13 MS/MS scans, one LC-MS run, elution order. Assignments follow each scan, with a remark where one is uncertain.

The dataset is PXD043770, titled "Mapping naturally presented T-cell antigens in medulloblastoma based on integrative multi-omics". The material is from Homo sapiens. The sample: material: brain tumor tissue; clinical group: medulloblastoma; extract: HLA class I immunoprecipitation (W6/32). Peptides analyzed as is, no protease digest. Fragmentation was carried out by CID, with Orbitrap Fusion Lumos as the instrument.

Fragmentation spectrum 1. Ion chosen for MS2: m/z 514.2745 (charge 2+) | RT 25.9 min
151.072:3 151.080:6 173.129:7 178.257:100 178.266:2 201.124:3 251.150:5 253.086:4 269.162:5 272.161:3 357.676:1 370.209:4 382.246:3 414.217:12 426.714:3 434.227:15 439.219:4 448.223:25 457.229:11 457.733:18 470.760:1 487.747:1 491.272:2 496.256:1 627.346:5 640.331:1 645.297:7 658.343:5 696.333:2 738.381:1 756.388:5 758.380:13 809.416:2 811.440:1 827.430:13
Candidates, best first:
1. SLAEKETHL [high]
Bond coverage: 6 of 8
Peak annotations:
269.162	y2
370.209	y3
627.346	y5
756.388	y6
827.430	y7
414.217	y7 2+
470.760	y8 2+
201.124	b2
272.161	b3
658.343	b6
251.150	y2-H2O
738.381	y6-H2O
809.416	y7-H2O
640.331	b6-H2O
173.129	a2
496.256	KETH internal

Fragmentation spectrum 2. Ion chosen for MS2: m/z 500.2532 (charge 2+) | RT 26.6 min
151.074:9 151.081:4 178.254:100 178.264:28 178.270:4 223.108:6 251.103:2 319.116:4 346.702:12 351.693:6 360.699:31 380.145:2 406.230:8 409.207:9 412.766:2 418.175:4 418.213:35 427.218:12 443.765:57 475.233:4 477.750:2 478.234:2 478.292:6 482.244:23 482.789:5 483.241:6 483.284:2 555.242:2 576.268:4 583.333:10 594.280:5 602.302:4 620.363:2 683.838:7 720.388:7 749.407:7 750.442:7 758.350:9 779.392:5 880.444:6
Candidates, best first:
1. SYETIGKTT [fairly high]
Bond coverage: 5 of 8
Peak annotations:
406.230	y4
620.363	y6
749.407	y7
251.103	b2
380.145	b3
594.280	b5
779.392	b7
880.444	b8
576.268	b5-H2O
223.108	a2

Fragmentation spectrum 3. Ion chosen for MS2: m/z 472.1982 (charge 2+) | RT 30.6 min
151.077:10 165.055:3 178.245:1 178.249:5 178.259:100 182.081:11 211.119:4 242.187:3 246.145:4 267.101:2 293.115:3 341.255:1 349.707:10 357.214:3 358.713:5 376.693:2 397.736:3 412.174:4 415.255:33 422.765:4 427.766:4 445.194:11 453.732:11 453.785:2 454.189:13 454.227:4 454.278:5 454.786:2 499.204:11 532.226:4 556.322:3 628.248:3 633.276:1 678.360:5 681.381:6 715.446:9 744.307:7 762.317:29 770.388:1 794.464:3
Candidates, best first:
1. SEVESTEY [high]
Bond coverage: 5 of 7
Peak annotations:
182.081	y1
412.174	y3
499.204	y4
628.248	y5
445.194	b4
532.226	b5
633.276	b6
762.317	b7
293.115	y2-H2O
744.307	b7-H2O

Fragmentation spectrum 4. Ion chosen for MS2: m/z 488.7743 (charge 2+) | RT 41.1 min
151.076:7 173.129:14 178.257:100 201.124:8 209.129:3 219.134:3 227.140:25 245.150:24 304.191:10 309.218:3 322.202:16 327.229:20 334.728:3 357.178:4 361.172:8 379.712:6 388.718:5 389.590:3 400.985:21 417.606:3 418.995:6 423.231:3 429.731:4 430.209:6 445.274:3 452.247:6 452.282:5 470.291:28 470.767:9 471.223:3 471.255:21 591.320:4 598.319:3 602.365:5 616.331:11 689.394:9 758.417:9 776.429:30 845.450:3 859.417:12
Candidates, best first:
1. SLSSLNRSL [high]
Bond coverage: 5 of 8
Peak annotations:
219.134	y2
602.365	y5
689.394	y6
776.429	y7
388.718	y7 2+
201.124	b2
758.417	b7
379.712	b7 2+
845.450	b8
423.231	b8 2+
357.178	b4-H2O
173.129	a2

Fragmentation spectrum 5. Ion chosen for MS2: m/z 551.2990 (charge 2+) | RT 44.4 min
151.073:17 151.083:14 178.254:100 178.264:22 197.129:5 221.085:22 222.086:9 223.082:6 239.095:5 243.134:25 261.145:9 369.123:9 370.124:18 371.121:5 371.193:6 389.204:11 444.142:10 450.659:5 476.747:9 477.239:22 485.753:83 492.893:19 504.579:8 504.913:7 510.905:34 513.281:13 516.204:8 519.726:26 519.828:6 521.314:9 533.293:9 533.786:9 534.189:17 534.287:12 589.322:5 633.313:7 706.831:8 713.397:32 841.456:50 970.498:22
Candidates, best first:
1. RINESLQEL [high]
Bond coverage: 4 of 8
Peak annotations:
261.145	y2
389.204	y3
589.322	y5
513.281	b4
713.397	b6
841.456	b7
970.498	b8
485.753	b8 2+
243.134	y2-H2O
371.193	y3-H2O
476.747	b8-H2O 2+
477.239	b8-NH3 2+

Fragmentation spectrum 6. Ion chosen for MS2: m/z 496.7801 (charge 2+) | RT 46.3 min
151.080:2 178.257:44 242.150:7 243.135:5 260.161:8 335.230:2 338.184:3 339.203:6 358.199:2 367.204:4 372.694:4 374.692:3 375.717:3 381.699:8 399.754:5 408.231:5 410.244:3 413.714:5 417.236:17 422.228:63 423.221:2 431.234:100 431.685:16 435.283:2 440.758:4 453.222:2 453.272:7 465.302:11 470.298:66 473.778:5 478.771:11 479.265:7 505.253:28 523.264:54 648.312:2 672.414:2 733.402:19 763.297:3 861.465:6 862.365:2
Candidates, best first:
1. AQHSVPLQL [fairly high]
Bond coverage: 3 of 8
Peak annotations:
260.161	y2
470.298	y4
523.264	b5
733.402	b7
367.204	b7 2+
861.465	b8
431.234	b8 2+
242.150	y2-H2O
243.135	y2-NH3
453.272	y4-NH3
505.253	b5-H2O
358.199	b7-H2O 2+
422.228	b8-H2O 2+
339.203	PLQ internal

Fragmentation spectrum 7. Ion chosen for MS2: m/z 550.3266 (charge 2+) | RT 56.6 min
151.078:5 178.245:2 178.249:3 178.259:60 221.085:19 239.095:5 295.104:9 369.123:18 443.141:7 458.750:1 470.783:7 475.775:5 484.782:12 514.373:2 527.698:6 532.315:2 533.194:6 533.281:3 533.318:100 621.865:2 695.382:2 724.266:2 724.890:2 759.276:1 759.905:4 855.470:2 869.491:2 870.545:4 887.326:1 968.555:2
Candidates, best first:
1. TQEQVRLLI [fairly high]
Bond coverage: 4 of 8
Peak annotations:
514.373	y4
870.545	y7
855.470	b7
968.555	b8
484.782	b8 2+
475.775	b8-H2O 2+

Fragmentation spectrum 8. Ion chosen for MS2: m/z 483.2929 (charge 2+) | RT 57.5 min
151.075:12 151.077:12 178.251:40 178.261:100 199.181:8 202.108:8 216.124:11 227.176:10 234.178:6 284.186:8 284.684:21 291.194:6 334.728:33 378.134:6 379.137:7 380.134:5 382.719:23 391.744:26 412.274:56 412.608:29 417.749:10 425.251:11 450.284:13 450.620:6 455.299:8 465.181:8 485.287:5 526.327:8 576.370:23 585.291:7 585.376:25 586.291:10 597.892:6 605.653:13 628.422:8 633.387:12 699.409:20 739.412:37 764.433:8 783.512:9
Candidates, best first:
1. ILSNLGHVL [fairly high]
Bond coverage: 3 of 8
Peak annotations:
425.251	y4
739.412	y7
227.176	b2
417.749	b8 2+
199.181	a2

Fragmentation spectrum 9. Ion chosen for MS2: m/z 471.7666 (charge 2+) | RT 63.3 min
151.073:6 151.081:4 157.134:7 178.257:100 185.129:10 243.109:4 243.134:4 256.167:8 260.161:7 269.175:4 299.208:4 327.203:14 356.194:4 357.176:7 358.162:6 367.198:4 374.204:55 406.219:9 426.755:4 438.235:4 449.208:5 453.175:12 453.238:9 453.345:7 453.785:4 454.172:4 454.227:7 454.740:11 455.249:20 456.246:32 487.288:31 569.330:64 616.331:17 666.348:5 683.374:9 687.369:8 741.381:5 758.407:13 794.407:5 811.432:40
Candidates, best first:
1. ALAAELNQL [high]
Bond coverage: 7 of 8
Peak annotations:
260.161	y2
374.204	y3
487.288	y4
616.331	y5
687.369	y6
758.407	y7
185.129	b2
256.167	b3
327.203	b4
456.246	b5
569.330	b6
683.374	b7
811.432	b8
243.134	y2-NH3
356.194	y3-H2O
357.176	y3-NH3
741.381	y7-NH3
438.235	b5-H2O
666.348	b7-NH3
794.407	b8-NH3
157.134	a2
299.208	a4
243.109	NQ internal

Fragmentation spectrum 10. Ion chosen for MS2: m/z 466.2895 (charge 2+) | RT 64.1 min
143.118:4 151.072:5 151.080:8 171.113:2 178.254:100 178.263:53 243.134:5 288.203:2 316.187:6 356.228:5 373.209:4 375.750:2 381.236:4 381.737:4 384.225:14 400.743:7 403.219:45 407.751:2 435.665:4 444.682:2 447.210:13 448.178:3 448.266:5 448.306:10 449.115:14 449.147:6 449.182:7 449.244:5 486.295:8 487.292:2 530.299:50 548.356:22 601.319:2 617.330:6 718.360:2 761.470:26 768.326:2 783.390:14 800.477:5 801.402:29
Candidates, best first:
1. AVGGVFLRI [fairly high]
Bond coverage: 4 of 8
Peak annotations:
288.203	y2
548.356	y4
761.470	y7
381.236	y7 2+
171.113	b2
384.225	b5
800.477	b8
400.743	b8 2+
143.118	a2
356.228	a5

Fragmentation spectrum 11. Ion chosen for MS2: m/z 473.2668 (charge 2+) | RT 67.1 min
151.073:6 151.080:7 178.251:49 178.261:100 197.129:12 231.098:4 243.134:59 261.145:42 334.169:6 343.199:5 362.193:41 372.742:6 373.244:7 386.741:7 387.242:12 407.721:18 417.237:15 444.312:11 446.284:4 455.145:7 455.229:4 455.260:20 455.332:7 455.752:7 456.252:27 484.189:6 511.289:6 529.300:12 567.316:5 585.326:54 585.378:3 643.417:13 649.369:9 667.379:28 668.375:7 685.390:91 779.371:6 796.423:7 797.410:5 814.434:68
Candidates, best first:
1. QLSSIGVEL [fairly high]
Bond coverage: 3 of 8
Peak annotations:
261.145	y2
417.237	y4
529.300	b5
685.390	b7
814.434	b8
243.134	y2-H2O
511.289	b5-H2O
667.379	b7-H2O
796.423	b8-H2O
797.410	b8-NH3

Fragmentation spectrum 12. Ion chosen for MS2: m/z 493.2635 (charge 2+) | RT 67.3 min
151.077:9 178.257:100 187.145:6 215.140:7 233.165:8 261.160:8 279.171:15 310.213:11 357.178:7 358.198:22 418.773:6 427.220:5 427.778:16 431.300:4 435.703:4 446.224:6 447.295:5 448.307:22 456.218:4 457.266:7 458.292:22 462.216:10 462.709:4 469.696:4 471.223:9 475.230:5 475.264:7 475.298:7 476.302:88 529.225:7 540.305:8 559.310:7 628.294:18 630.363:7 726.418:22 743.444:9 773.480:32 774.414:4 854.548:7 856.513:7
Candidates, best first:
1. SLPELGQEL [medium]
2. LTPDLVQEA [very low]
Different peptides fit this precursor.
Peak annotations for the first candidate:
446.224	y4
559.310	y5
427.220	b4
540.305	b5

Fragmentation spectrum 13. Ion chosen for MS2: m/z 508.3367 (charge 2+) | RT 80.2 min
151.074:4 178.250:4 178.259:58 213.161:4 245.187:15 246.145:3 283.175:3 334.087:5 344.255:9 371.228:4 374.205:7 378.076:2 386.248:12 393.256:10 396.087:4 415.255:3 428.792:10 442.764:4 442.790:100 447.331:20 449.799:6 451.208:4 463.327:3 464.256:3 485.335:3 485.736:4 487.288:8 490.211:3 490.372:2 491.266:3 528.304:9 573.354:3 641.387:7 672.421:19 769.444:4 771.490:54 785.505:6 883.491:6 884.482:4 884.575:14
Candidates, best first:
1. VRVAFVVLL [fairly high]
2. IVGRVFVLL [very low]
Different peptides fit this precursor.
Bond coverage: 4 of 8
Peak annotations for the first candidate:
245.187	y2
344.255	y3
573.354	b5
672.421	b6
771.490	b7
386.248	b7 2+
884.575	b8
442.790	b8 2+
213.161	VL internal